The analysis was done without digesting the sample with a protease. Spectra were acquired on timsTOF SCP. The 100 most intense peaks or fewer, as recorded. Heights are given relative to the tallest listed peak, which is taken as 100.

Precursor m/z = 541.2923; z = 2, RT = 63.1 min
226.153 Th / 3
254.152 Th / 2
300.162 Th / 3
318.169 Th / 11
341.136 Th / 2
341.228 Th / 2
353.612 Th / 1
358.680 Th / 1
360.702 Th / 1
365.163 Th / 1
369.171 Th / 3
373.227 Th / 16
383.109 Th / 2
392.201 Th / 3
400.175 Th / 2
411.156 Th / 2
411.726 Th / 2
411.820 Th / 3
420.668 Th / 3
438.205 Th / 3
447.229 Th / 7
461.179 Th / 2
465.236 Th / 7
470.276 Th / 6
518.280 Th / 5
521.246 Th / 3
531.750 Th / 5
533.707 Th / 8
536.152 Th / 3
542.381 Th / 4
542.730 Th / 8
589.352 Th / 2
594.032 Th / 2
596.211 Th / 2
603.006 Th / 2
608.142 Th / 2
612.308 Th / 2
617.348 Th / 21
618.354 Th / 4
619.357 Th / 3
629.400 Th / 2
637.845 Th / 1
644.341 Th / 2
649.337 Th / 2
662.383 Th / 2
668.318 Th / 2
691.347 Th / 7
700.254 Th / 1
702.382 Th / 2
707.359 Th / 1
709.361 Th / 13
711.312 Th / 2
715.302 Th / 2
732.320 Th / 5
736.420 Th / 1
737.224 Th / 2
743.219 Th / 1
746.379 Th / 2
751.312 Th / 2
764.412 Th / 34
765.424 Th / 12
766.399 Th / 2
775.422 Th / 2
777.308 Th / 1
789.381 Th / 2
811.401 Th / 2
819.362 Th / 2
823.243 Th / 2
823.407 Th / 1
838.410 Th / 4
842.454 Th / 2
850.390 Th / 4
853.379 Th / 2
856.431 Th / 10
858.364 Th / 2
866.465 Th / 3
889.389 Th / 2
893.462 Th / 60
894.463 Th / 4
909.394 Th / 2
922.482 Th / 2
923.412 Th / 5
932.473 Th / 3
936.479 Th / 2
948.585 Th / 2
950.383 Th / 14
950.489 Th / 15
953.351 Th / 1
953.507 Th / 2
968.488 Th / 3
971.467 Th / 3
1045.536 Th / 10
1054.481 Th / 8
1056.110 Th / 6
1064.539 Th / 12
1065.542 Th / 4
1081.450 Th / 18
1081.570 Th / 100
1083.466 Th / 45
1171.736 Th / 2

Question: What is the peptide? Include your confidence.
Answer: KPFPFFEGL
Est. probability: 0.99

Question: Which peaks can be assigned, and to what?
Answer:
* 226.153 = b2
* 300.162 = y3-H2O
* 318.169 = y3
* 373.227 = b3
* 392.201 = FPF internal
* 447.229 = b7++
* 465.236 = y4
* 470.276 = b4
* 521.246 = PFFE internal
* 589.352 = a5
* 612.308 = y5
* 617.348 = b5
* 618.354 = b5 isotope
* 619.357 = b5 2nd isotope
* 691.347 = y6-H2O
* 709.361 = y6
* 736.420 = a6
* 764.412 = b6
* 765.424 = b6 isotope
* 838.410 = y7-H2O
* 856.431 = y7
* 893.462 = b7
* 894.463 = b7 isotope
* 922.482 = a8
* 932.473 = b8-H2O
* 950.489 = b8
* 1081.570 = precursor

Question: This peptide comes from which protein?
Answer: Sp110 nuclear body protein (SP110, Q9HB58), residues 29 to 37.

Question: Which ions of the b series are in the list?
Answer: b2, b3, b4, b5, b6, b7 and b8.

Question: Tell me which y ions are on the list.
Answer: y3, y4, y5, y6 and y7.

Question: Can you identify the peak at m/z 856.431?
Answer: What appears at m/z 856.431 is y7, namely the last 7 residues (FPFFEGL), charge 1+.